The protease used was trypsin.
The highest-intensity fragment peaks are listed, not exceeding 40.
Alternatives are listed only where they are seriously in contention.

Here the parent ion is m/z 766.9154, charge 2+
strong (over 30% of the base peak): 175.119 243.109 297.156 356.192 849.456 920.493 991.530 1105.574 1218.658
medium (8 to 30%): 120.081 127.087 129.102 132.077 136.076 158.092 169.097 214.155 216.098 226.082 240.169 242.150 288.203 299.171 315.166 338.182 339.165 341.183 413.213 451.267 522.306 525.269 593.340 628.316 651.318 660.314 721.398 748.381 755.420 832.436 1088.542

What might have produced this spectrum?
VSQLNAAQQAAYLR
Posterior probability: 0.99
Lower-ranked matches: none close

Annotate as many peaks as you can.
y10 = 1105.574 | y8 = 920.493 | y1 = 175.119 | y9 = 991.530 | b3-H2O = 297.156 | y7 = 849.456 | int. QLN = 356.192 | y11 = 1218.658 | Y immonium = 136.076 | int. SQ = 216.098 | y6 = 721.398 | b3 = 315.166 | y5 = 593.340 | y3 = 451.267 | y4 = 522.306 | y2 = 288.203 | int. LNA = 299.171 | b2-H2O = 169.097 | y10-NH3 = 1088.542 | int. QL-CO = 214.155 | int. QL = 242.150 | y7-NH3 = 832.436 | y1-NH3 = 158.092 | b5-NH3 = 525.269